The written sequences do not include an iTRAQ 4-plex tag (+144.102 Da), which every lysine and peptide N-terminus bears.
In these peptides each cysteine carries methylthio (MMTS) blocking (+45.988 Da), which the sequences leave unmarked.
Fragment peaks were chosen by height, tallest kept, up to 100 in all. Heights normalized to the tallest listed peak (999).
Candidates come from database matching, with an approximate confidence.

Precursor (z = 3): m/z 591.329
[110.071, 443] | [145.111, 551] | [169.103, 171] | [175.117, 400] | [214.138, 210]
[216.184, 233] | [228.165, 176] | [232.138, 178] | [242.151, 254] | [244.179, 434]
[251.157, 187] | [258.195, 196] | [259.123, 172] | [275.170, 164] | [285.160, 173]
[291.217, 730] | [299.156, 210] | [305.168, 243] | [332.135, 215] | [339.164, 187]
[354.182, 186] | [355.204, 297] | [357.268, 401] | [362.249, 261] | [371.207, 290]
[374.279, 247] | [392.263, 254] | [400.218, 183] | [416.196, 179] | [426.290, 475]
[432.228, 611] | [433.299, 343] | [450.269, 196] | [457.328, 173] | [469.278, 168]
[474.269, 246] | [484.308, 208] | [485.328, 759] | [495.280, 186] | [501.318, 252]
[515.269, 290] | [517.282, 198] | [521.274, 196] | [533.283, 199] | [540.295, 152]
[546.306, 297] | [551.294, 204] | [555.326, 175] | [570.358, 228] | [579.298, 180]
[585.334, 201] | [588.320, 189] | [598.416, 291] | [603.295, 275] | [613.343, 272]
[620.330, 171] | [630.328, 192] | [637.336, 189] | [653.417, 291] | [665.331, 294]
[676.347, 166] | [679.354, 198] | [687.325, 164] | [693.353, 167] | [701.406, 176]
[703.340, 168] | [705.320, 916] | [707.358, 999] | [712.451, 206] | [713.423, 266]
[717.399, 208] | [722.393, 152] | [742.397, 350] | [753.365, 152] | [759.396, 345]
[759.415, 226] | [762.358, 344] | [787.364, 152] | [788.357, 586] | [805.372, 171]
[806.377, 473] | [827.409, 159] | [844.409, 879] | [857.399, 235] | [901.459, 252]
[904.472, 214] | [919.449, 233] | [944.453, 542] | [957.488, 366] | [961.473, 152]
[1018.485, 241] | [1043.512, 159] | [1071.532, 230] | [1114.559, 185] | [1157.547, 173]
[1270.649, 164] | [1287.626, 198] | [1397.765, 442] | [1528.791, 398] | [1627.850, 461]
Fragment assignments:
175.117,y1 +R
501.318,y4 +IGR
759.415,y6 +EE
961.473,y8 +SD
1528.791,y13
244.179,b1 +V
357.268,b2 +L
485.328,b3 +Q
598.416,b4 +L
712.451,b5 +N
484.308,y4-NH3
613.343,y5-NH3
742.397,y6-NH3
371.207,y6-H2O++
857.399,y7-NH3
944.453,y8-NH3
1043.512,y9-NH3
1157.547,y10-NH3
1270.649,y11-NH3
216.184,a1
457.328,a3
585.334,p-H2O+++
469.278,LQLN internal
145.111,whole tag
Assignment: VLQLNVSDEEIGRR 99%
Modified residues: only the fixed ones
Chemical formula: C72[13C]3H130N23[15N]O25
Calculated monoisotopic mass: 1770.9710 Da
Intensity explained: 26%
Bond coverage: 9 of 13
Protein: Dihydroxy-acid dehydratase (ilvD, A0A2W1KHF2)
Protein positions: 511-524
Precursor neutral mass: 1770.965 Da
Order not shown by the fragments: S7-D8, I11-R13

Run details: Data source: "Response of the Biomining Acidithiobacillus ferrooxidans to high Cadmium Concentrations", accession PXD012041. The biological source of the sample is Acidithiobacillus ferrooxidans ATCC 53993. Sample conditions: strain: ATCC 53993; material: cells; itraq mix: control (114), adapted to 100 mM CdSO4 (115), 60 min shock in 75 mM CdSO4 (116). Cleavage enzyme: trypsin. MS used: TripleTOF 5600.